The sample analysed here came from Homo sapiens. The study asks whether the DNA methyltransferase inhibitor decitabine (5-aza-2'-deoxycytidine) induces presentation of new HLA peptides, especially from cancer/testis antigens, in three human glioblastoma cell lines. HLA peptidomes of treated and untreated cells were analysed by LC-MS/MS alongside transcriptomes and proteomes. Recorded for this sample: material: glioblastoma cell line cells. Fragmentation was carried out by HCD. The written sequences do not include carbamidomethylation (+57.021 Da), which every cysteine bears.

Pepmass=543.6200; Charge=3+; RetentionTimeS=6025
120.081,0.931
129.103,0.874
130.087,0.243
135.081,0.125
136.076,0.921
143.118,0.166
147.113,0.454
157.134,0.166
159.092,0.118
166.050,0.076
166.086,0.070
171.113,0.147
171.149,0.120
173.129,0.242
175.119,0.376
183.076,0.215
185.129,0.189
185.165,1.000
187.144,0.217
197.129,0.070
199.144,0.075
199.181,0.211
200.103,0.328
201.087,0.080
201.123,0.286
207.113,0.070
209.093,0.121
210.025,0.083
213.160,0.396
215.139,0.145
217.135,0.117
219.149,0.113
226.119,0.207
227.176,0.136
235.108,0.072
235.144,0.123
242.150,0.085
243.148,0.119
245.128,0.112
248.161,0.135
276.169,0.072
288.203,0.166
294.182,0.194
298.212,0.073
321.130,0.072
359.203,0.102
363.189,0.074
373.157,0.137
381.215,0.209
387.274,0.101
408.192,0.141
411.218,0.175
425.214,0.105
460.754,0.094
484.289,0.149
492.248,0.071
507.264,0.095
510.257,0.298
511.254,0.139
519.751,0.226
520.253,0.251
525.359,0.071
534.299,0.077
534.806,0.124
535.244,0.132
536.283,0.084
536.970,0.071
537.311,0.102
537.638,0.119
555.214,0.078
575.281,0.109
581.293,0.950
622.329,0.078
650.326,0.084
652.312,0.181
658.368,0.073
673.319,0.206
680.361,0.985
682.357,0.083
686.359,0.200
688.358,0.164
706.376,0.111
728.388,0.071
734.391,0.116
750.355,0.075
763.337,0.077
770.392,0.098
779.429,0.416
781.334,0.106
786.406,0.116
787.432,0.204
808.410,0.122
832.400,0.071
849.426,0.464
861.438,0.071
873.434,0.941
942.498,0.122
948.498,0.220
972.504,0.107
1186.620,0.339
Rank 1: AQNKPFYVVAESFK selected as M+1
Posterior probability: 90%
Modified residues: none
Molecular formula: C77H114N18O21
Theoretical neutral mass: 1626.8406 Da
Share of listed intensity explained: 45%
From protein: Translation initiation factor eIF2B subunit alpha (EIF2B1, Q14232)
Residues the ladder does not order: A1-Q2, N3-K4, P5-F6
Peak identities: 120.081 -> Imm-F | 129.103 -> y1-H2O | 130.087 -> y1-NH3 | 136.076 -> Imm-Y | 147.113 -> y1 | 183.076 -> b2-NH3 | 200.103 -> b2 | 276.169 -> y2-H2O | 294.182 -> y2 | 381.215 -> y3 | 408.192 -> int(PFY) | 425.214 -> b7++ | 492.248 -> y4-H2O | 507.264 -> int(PFYV) | 510.257 -> y4 | 536.283 -> y9-H2O++ | 581.293 -> y5 | 658.368 -> a6 | 680.361 -> y6 | 686.359 -> b6 | 706.376 -> y12-NH3++ | 770.392 -> y13-NH3++ | 779.429 -> y7 | 832.400 -> b7-NH3 | 849.426 -> b7 | 942.498 -> y8 | 948.498 -> b8 | 1186.620 -> y10